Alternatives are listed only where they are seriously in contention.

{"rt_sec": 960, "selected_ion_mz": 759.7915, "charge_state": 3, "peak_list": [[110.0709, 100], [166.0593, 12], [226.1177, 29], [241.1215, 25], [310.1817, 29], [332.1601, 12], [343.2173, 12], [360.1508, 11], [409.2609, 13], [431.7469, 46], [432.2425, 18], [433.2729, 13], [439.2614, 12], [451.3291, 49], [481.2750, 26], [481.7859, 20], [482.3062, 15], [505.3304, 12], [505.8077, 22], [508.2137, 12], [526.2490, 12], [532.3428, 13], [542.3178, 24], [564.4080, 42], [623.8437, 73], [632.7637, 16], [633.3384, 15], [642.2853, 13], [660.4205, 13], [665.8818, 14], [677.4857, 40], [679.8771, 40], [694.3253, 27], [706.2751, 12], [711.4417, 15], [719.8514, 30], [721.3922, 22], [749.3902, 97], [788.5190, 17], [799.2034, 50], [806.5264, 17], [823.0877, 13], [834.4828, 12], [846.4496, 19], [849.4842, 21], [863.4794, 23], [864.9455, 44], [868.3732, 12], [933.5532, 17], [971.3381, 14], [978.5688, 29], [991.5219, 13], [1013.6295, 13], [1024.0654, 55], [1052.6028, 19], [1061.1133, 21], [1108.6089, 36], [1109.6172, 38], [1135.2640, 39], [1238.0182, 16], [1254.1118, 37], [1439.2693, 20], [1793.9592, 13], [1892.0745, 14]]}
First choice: (tmtpro)-QGQMIVFHLIELLK(tmtpro) [0.99]
PTMs: a TMTpro tag on the N-terminus and a TMTpro tag on K14
Elemental formula: C94[13C]14H179N21[15N]4O25S
Monoisotopic mass: 2276.3576 Da
Precursor error: -2.2 ppm
Share of listed intensity explained: 26%
Bonds covered: 6 of 13
Taxon: Homo sapiens
Measured neutral mass: 2276.353 Da
Stretches of unproven order: G2-M4, I5-F7, H8-L9, L12-K14
Annotation: 677.4857 (y3); 806.5264 (y4); 433.2729 (b1); 749.3902 (b4); 1108.6089 (b7); 679.8771 (b9++); 788.5190 (y4-H2O); 721.3922 (a4); 110.0709 (imm. H); 1109.6172 (b7 isotope)

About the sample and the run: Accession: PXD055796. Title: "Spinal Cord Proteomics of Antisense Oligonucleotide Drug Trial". Sample organism: Homo sapiens. Sample details: run type: fraction series; material: spinal cord tissue; extract: high-pH reversed-phase peptide fraction; fraction: 54. Digested with trypsin. Spectra from Orbitrap Astral, fragmentation method HCD.